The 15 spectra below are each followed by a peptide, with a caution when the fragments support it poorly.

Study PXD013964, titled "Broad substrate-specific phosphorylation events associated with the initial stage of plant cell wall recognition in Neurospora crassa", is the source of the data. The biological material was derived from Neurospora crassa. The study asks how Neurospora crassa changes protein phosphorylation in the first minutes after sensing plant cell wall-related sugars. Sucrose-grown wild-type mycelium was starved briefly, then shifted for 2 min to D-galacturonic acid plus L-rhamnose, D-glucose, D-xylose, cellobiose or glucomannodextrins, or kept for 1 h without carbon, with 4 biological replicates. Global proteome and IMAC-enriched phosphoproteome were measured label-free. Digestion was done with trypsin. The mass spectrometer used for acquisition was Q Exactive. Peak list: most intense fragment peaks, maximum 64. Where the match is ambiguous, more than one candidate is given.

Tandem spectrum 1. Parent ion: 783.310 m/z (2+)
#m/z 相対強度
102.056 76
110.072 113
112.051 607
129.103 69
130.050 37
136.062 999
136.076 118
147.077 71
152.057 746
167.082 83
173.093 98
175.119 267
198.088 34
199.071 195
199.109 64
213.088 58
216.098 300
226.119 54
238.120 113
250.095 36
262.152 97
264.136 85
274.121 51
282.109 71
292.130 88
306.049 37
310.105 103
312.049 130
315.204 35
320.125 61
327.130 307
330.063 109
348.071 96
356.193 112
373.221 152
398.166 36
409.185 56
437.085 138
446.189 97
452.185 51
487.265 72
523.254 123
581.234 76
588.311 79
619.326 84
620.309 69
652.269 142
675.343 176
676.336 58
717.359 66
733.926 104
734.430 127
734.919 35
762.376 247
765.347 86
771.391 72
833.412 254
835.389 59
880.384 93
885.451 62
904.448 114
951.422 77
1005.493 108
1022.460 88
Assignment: HGQEEAIDAATES(+79.97)Q, probability 0.75; else HGQEEAIDAAT(+79.97)ESQ, probability 0.15
Taxon: Neurospora crassa
Measured neutral mass: 1564.605 Da
Peak annotations (best match): 102.056 [imm E] | 110.072 [imm H] | 130.050 [y1-NH3+] | 147.077 [y1+] | 216.098 [y2-H3PO4+] | 446.189 [y4-H3PO4+] | 452.185 [b4+] | 581.234 [b5+] | 652.269 [b6+] | 765.347 [b7+] | 880.384 [b8+] | 951.422 [b9+] | 1022.460 [b10+]

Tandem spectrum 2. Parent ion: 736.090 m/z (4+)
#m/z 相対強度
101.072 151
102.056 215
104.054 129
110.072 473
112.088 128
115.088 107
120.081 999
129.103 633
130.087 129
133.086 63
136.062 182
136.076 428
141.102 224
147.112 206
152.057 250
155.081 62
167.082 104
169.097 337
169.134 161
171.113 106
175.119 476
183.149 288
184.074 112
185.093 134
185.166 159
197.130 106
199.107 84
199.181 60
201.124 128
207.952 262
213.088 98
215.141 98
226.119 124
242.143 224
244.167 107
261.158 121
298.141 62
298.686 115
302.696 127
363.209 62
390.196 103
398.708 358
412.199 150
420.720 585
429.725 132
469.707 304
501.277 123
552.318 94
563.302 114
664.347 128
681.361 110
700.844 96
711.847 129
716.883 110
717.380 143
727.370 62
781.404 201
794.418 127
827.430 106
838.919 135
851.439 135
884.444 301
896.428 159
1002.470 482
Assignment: RRTS(+79.97)IEDPDDDEAEEIFVSRPTGAR, probability 0.65; else RRT(+79.97)SIEDPDDDEAEEIFVSRPTGAR, probability 0.30
Taxon: Neurospora crassa
Measured neutral mass: 2940.331 Da
Peak annotations (best match): 102.056 [imm E] | 112.088 [imm R-NH3] | 120.081 [imm F] | 175.119 [y1+] | 242.143 [b4-H3PO4++] | 298.686 [b5-H3PO4++] | 363.209 [b6-H3PO4++] | 412.199 [b6++] | 420.720 [b7-H3PO4++] | 469.707 [b7++] | 501.277 [y5+] | 552.318 [y10++] | 681.361 [y12++] | 716.883 [y13++] | 717.380 [y13++ isotope] | 781.404 [y14++] | 838.919 [y15++] | 896.428 [y16++] | 1002.470 [y18++]

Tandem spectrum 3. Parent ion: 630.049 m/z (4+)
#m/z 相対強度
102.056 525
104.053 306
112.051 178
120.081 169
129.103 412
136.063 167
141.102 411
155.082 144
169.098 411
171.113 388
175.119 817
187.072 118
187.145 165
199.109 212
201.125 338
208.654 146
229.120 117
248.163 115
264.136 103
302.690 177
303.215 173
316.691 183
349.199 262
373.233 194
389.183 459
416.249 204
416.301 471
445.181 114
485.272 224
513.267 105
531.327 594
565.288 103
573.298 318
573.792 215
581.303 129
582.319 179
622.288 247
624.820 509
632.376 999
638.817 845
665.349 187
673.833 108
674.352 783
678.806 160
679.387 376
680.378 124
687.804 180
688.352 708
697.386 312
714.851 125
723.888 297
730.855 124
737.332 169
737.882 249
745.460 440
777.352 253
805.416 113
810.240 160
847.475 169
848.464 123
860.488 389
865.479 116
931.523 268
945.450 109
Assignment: AGSRERPS(+79.97)PPAGMVVPAPPS(+79.97)PATK, probability 0.85
Intensity explained: 35%
Taxon: Neurospora crassa
Measured neutral mass: 2516.167 Da
Peak annotations: 102.056 [imm E] | 104.053 [imm M] | 129.103 [y1-H2O+] | 248.163 [y2+] | 389.183 [y7++] | 416.249 [y4+] | 485.272 [y5-H3PO4+] | 573.298 [b12-H3PO4++] | 582.319 [y6-H3PO4+] | 622.288 [b12++] | 638.817 [b13-H3PO4++] | 678.806 [b13-H2O++] | 679.387 [y7-H3PO4+] | 687.804 [b13++] | 688.352 [b14-H3PO4++] | 737.332 [b14++] | 737.882 [b15-H3PO4++] | 777.352 [y7+] | 847.475 [y9-H3PO4+] | 945.450 [y9+]

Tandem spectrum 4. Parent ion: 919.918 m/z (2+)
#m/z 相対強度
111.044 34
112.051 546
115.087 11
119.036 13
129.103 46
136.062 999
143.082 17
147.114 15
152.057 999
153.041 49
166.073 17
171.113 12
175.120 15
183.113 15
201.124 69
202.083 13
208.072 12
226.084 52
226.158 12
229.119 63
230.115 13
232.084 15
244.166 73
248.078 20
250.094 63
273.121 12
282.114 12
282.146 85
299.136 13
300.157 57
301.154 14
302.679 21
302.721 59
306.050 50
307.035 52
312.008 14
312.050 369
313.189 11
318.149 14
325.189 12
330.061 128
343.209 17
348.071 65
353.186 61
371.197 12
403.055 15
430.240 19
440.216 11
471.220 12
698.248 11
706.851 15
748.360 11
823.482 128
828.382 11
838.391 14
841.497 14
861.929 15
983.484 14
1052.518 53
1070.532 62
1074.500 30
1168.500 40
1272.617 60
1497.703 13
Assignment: EVAASNVSGGESRPSS(+79.97)PK, probability 0.65; else EVAASNVSGGESRPS(+79.97)SPK, probability 0.15; else EVAASNVSGGES(+79.97)RPSSPK, probability 0.10
Taxon: Neurospora crassa
Measured neutral mass: 1837.821 Da
Peak annotations (best match): 129.103 [y1-H2O+] | 147.114 [y1+] | 201.124 [a2+] | 226.158 [y2-H2O+] | 229.119 [b2+] | 244.166 [y2+] | 282.146 [b3-H2O+] | 300.157 [b3+] | 313.189 [y3-H3PO4+] | 353.186 [b4-H2O+] | 371.197 [b4+] | 440.216 [b5-H2O+] | 838.391 [y7+] | 983.484 [y10-H3PO4+] | 1070.532 [y11-H3PO4+] | 1168.500 [y11+] | 1497.703 [b16-H3PO4+]

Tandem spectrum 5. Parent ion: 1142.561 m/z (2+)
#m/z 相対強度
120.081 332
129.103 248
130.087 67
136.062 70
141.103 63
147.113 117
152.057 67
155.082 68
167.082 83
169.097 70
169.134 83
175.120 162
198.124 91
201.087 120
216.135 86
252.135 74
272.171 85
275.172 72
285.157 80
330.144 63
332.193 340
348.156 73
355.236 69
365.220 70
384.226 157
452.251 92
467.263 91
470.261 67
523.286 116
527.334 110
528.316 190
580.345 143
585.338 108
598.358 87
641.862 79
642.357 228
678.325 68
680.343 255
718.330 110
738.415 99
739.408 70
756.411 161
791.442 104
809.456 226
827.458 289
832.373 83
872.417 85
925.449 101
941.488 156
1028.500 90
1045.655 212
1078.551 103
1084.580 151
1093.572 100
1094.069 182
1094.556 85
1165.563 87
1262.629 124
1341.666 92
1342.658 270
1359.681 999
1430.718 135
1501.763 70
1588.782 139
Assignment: KSS(+79.97)VTISAAPPSHNANGGPVGGAK, probability 0.80; else KS(+79.97)SVTISAAPPSHNANGGPVGGAK, probability 0.15
Taxon: Neurospora crassa
Measured neutral mass: 2283.107 Da
Peak annotations (best match): 129.103 [y1-H2O+] | 130.087 [y1-NH3+] | 141.103 [AP-CO internal] | 147.113 [y1+] | 155.082 [GP internal] | 169.097 [AP internal] | 198.124 [b2-H2O+] | 216.135 [b2+] | 275.172 [y3+] | 285.157 [b3-H3PO4+] | 332.193 [y4+] | 384.226 [b4-H3PO4+] | 528.316 [y6+] | 585.338 [y7+] | 598.358 [b6-H3PO4+] | 642.357 [y8+] | 678.325 [b6-H2O+] | 680.343 [y15++] | 756.411 [y9+] | 827.458 [b9-H3PO4+] | 925.449 [b9+] | 941.488 [y11+] | 1078.551 [y12+] | 1093.572 [parent-H3PO4++] | 1094.069 [parent-H3PO4++ isotope] | 1165.563 [y13+] | 1262.629 [y14+] | 1341.666 [y15-H2O+] | 1342.658 [y15-NH3+] | 1359.681 [y15+] | 1430.718 [y16+] | 1501.763 [y17+] | 1588.782 [y18+]

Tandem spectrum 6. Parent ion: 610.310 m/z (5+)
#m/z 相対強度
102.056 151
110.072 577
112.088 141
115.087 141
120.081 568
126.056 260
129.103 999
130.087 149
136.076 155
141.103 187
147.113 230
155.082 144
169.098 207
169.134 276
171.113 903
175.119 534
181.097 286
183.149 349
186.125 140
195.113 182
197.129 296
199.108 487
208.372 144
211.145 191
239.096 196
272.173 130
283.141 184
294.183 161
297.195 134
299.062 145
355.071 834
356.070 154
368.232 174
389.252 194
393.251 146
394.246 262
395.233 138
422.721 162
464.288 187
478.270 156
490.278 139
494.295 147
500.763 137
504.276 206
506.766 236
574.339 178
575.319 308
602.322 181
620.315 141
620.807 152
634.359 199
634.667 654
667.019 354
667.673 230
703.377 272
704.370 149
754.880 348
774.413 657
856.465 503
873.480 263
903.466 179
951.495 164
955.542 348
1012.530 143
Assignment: TPPVVASTPTPPPAKPTAPS(+79.97)HGRTESTTGK, probability 0.20; else TPPVVASTPTPPPAKPTAPSHGRTES(+79.97)TTGK, probability 0.10; else TPPVVASTPTPPPAKPT(+79.97)APSHGRTESTTGK, probability 0.05; else TPPVVASTPTPPPAKPTAPSHGRTEST(+79.97)TGK, probability 0.05
Measured neutral mass: 3046.514 Da
Peak annotations (best match): 102.056 [imm E] | 110.072 [imm H] | 112.088 [imm R-NH3] | 129.103 [y1-H2O+] | 130.087 [y1-NH3+] | 147.113 [y1+] | 171.113 [a2+] | 181.097 [b2-H2O+] | 186.125 [y2-H2O+] | 199.108 [b2+] | 294.183 [PPV internal] | 393.251 [PPVV internal] | 394.246 [PPAK internal] | 395.233 [b4+] | 464.288 [PPVVA internal] | 494.295 [b5+] | 620.315 [y12-H3PO4++] | 634.359 [b7-H2O+] | 754.880 [y15-H3PO4++] | 951.495 [y19-H3PO4++]

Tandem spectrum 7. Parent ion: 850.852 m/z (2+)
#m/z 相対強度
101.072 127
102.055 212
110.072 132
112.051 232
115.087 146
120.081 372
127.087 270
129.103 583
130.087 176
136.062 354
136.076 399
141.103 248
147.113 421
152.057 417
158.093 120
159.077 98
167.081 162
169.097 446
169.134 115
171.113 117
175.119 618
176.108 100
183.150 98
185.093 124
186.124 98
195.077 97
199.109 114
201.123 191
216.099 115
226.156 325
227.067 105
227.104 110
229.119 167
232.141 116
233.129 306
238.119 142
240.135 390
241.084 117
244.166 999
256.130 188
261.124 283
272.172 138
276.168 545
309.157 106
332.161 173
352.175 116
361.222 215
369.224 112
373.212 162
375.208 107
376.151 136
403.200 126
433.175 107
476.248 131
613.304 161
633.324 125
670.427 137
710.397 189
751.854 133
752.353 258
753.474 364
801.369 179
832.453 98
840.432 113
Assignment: FTNSDS(+79.97)ENLHDSVR, probability 0.35; else FTNS(+79.97)DSENLHDSVR, probability 0.30; else FT(+79.97)NSDSENLHDSVR, probability 0.25
Taxon: Neurospora crassa
Measured neutral mass: 1699.689 Da
Peak annotations (best match): 102.055 [imm E] | 110.072 [imm H] | 120.081 [imm F] | 158.093 [y1-NH3+] | 175.119 [y1+] | 361.222 [y3+] | 433.175 [b4-NH3+] | 476.248 [y4+] | 613.304 [y5+] | 840.432 [y7+]

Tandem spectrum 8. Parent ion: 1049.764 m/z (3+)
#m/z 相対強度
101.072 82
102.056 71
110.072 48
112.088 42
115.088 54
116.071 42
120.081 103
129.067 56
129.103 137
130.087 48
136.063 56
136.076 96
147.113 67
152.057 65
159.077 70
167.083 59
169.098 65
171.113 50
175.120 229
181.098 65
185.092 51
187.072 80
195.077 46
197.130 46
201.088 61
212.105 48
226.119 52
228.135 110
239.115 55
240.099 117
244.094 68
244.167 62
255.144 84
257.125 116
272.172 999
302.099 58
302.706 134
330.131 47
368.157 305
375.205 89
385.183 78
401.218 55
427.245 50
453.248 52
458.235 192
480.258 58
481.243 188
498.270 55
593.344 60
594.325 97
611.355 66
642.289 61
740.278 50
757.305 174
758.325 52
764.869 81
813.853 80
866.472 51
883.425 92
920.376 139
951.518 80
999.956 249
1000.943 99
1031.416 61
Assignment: QQQLLLEAAGGEDGEDAEM(+15.99)QYDS(+79.97)DGEPR, probability 0.90
Intensity explained: 60%
Taxon: Neurospora crassa
Measured neutral mass: 3146.270 Da
Peak annotations: 101.072 [a1+] | 102.056 [imm E] | 112.088 [imm R-NH3] | 129.067 [AG internal] | 136.076 [imm Y] | 159.077 [GE-CO internal] | 175.120 [y1+] | 187.072 [GE internal] | 201.088 [EA internal] | 239.115 [b2-H2O+] | 240.099 [b2-NH3+] | 244.094 [GGE internal] | 255.144 [y2-NH3+] | 257.125 [b2+] | 272.172 [y2+] | 302.099 [GED internal] | 368.157 [b3-NH3+] | 385.183 [b3+] | 401.218 [y3+] | 458.235 [y4+] | 480.258 [b4-H2O+] | 481.243 [b4-NH3+] | 498.270 [b4+] | 593.344 [b5-H2O+] | 594.325 [b5-NH3+] | 611.355 [b5+] | 642.289 [y6-H3PO4+] | 757.305 [y7-H3PO4+] | 920.376 [y8-H3PO4+]

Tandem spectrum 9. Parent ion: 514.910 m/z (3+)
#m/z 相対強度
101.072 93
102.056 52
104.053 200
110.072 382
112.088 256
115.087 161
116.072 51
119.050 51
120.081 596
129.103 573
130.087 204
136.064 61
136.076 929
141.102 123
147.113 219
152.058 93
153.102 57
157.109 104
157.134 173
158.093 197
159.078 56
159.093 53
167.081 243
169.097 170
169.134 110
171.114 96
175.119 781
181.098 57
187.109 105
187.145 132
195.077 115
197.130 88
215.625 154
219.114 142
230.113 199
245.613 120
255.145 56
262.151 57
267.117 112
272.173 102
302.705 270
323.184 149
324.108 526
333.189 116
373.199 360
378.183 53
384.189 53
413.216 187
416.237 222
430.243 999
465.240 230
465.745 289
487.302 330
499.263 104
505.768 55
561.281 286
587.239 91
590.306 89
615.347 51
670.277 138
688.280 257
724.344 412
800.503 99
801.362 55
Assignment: RS(+79.97)PPSTIYMPASR, probability 0.95
Intensity explained: 47%
Taxon: Neurospora crassa
Measured neutral mass: 1541.708 Da
Peak annotations: 104.053 [imm M] | 112.088 [imm R-NH3] | 136.076 [imm Y] | 141.102 [PA-CO internal] | 157.109 [y1-H2O+] | 158.093 [y1-NH3+] | 159.078 [AS internal] | 169.097 [PA internal] | 175.119 [y1+] | 215.625 [y4++] | 262.151 [y2+] | 323.184 [b3-H3PO4+] | 324.108 [b2+] | 333.189 [y3+] | 413.216 [y4-NH3+] | 430.243 [y4+] | 561.281 [y5+] | 587.239 [b5-H2O+] | 688.280 [b6-H2O+] | 724.344 [y6+] | 801.362 [b7-H2O+]

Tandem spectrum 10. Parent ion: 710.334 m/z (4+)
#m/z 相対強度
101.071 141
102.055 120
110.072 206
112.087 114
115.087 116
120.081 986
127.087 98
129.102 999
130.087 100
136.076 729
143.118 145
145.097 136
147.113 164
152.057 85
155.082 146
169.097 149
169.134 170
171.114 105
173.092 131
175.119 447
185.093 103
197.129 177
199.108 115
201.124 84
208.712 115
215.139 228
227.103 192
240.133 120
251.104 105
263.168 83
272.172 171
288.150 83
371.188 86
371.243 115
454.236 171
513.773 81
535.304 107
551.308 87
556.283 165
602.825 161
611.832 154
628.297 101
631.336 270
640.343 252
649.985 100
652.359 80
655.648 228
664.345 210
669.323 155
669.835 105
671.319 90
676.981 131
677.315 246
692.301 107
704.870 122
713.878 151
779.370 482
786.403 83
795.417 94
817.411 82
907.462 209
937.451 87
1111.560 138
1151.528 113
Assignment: ELS(+79.97)PERGDAVDYFGPVEEVGSPRPR, probability 0.90
Intensity explained: 39%
Taxon: Neurospora crassa
Measured neutral mass: 2837.307 Da
Peak annotations: 102.055 [a1+] | 112.087 [imm R-NH3] | 120.081 [imm F] | 136.076 [imm Y] | 175.119 [y1+] | 215.139 [a2+] | 263.168 [y4++] | 272.172 [y2+] | 513.773 [y9++] | 602.825 [y11-H2O++] | 611.832 [y11++] | 631.336 [y12-H2O++] | 640.343 [y12++] | 652.359 [y6-NH3+] | 704.870 [y13-H2O++] | 713.878 [y13++] | 786.403 [y14-H2O++] | 795.417 [y14++] | 937.451 [b9-H3PO4+] | 1151.528 [b11-H3PO4+]

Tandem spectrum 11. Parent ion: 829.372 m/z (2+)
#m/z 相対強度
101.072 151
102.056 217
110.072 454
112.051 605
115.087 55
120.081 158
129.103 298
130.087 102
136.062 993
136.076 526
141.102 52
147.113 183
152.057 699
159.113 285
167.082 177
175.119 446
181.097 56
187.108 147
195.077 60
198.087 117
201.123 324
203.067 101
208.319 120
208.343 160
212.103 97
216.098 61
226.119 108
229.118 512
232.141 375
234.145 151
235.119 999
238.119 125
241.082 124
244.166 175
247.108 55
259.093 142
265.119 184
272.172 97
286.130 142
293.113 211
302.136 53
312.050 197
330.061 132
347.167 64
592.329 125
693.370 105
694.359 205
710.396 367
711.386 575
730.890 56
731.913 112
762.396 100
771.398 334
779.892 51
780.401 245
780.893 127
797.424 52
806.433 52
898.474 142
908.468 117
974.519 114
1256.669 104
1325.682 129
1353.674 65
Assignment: SVDSQS(+79.97)PADVSASLSK, probability 0.70; else SVDS(+79.97)QSPADVSASLSK, probability 0.20
Taxon: Neurospora crassa
Measured neutral mass: 1656.729 Da
Peak annotations (best match): 101.072 [imm Q] | 129.103 [y1-H2O+] | 130.087 [y1-NH3+] | 147.113 [y1+] | 159.113 [a2+] | 187.108 [b2+] | 234.145 [y2+] | 302.136 [b3+] | 592.329 [y6+] | 806.433 [y8+] | 974.519 [y10+]

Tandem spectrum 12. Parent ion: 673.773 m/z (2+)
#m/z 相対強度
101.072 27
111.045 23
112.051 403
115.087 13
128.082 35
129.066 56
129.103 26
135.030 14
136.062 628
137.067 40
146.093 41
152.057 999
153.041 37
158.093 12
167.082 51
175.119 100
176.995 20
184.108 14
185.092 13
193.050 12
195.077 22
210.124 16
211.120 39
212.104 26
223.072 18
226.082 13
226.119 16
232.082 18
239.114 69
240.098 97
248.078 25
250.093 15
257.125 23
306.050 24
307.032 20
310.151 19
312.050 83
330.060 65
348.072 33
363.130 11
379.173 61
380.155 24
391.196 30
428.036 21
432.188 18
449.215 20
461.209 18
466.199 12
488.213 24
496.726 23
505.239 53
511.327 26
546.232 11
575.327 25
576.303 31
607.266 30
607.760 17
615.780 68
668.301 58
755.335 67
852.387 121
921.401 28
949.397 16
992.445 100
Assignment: QQAS(+79.97)PSYNSER, probability 0.99
Intensity explained: 21%
Taxon: Neurospora crassa
Measured neutral mass: 1345.531 Da
Peak annotations: 101.072 [a1+] | 158.093 [y1-NH3+] | 175.119 [y1+] | 239.114 [b2-H2O+] | 240.098 [b2-NH3+] | 257.125 [b2+] | 310.151 [b3-H2O+] | 391.196 [y3+] | 461.209 [y8-H3PO4++] | 488.213 [y4-NH3+] | 496.726 [y9-H3PO4++] | 505.239 [y4+] | 668.301 [y5+] | 755.335 [y6+] | 852.387 [y7+] | 921.401 [y8-H3PO4+] | 992.445 [y9-H3PO4+]

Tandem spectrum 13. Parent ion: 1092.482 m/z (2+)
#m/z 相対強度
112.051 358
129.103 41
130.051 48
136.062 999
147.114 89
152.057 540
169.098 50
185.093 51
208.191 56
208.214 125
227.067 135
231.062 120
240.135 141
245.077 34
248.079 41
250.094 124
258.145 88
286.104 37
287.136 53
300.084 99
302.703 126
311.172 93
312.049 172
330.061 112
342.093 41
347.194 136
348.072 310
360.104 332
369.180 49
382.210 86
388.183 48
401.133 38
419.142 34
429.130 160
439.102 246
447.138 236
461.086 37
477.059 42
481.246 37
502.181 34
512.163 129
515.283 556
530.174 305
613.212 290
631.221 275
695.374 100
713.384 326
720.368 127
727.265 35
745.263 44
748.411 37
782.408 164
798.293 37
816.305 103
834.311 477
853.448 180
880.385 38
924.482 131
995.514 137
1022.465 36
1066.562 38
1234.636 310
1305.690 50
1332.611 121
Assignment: KEGEEEVKAEETET(+79.97)PAEAK, probability 0.40; else KEGEEEVKAEET(+79.97)ETPAEAK, probability 0.15
Measured neutral mass: 2182.949 Da
Peak annotations (best match): 129.103 [y1-H2O+] | 147.114 [y1+] | 240.135 [b2-H2O+] | 258.145 [b2+] | 347.194 [y3+] | 515.283 [y5+]

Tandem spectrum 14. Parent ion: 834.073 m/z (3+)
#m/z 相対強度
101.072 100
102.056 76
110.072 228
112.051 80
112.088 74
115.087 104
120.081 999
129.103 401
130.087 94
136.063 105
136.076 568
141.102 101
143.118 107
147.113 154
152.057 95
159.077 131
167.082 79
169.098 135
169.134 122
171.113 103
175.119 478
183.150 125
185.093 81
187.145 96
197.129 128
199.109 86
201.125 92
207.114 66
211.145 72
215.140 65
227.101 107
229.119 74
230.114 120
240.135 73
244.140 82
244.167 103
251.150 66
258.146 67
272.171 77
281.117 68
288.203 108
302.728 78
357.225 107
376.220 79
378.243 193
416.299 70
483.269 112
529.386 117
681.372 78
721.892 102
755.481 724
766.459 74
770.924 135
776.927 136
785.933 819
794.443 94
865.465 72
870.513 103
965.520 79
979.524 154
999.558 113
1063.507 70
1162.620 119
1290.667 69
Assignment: SRLPS(+79.97)TGINGFGAYEDPEIIKR, probability 0.55; else SRLPST(+79.97)GINGFGAYEDPEIIKR, probability 0.30
Taxon: Neurospora crassa
Measured neutral mass: 2499.197 Da
Peak annotations (best match): 102.056 [imm E] | 112.088 [imm R-NH3] | 120.081 [imm F] | 136.076 [imm Y] | 143.118 [GI-CO internal] | 159.077 [TG internal] | 171.113 [GI internal] | 175.119 [y1+] | 183.150 [LP-CO internal] | 211.145 [LP internal] | 244.140 [b2+] | 357.225 [b3+] | 378.243 [y6++] | 416.299 [y3+] | 483.269 [b10-H3PO4++] | 529.386 [y4+] | 681.372 [b7-H3PO4+] | 755.481 [y6+] | 794.443 [b8-H3PO4+] | 870.513 [y7+] | 965.520 [b10-H3PO4+] | 999.558 [y8+] | 1063.507 [b10+] | 1162.620 [y9+] | 1290.667 [y11+]

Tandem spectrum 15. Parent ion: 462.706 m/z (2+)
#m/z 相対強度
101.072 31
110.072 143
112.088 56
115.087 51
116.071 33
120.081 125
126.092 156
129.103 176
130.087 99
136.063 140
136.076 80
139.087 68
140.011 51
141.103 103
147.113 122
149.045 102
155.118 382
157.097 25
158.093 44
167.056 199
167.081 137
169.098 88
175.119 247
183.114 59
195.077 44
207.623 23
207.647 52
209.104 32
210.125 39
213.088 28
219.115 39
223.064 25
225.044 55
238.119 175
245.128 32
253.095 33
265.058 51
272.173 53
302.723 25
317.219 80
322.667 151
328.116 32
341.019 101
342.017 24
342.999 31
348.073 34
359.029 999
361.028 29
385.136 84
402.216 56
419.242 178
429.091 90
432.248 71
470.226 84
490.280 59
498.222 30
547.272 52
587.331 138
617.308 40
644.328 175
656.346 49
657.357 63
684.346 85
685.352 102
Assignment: S(+79.97)LPDDGIK, probability 0.90
Intensity explained: 17%
Taxon: Neurospora crassa
Measured neutral mass: 923.397 Da
Peak annotations: 129.103 [y1-H2O+] | 130.087 [y1-NH3+] | 140.011 [a1+] | 147.113 [y1+] | 183.114 [b2-H3PO4+] | 207.623 [y4-H2O++] | 253.095 [a2+] | 317.219 [y3+] | 322.667 [y6++] | 432.248 [y4+] | 547.272 [y5+] | 644.328 [y6+]